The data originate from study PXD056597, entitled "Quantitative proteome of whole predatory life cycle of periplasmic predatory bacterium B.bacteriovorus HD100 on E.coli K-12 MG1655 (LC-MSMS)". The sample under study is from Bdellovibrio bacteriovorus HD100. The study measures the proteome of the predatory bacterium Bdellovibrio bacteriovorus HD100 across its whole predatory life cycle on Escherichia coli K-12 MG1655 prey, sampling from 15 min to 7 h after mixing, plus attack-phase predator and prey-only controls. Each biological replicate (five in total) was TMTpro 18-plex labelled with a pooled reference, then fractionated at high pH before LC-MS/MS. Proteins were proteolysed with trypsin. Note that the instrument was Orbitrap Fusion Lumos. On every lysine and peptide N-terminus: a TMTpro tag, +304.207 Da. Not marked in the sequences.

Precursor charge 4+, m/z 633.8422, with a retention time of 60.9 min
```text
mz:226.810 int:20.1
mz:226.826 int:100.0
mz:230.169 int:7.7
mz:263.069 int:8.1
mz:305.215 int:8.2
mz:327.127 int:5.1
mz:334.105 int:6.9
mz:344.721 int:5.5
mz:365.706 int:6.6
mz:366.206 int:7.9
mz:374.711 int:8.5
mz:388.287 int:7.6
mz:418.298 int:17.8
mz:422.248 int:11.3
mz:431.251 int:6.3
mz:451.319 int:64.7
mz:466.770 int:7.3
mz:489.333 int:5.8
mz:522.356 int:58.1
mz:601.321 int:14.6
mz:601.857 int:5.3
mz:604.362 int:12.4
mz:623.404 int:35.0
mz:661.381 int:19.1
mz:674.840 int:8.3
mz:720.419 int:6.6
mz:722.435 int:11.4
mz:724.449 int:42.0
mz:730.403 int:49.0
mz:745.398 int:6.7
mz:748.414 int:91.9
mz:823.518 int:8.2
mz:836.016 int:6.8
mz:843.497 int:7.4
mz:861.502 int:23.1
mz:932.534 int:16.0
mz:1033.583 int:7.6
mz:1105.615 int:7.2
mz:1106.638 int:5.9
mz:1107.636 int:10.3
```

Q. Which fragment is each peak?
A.
y1	451.319
y2	522.356
y3	623.404
y4	724.449
y5	823.518
b1	418.298
b2	489.333
b3	604.362
b4	661.381
b5	748.414
b6	861.502
b7	932.534
b8	1033.583
b5-H2O	730.403
a5	720.419
internal-DM[Oxidation]	263.069
internal-ADM[Oxidation]	334.105
whole tag	305.215

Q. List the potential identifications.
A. IADGSIATADM[Oxidation]ANSAVTTAK - 99%

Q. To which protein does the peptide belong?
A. Cell wall surface anchor family protein (Bd2872, Q6MJA9), residues 412 to 431.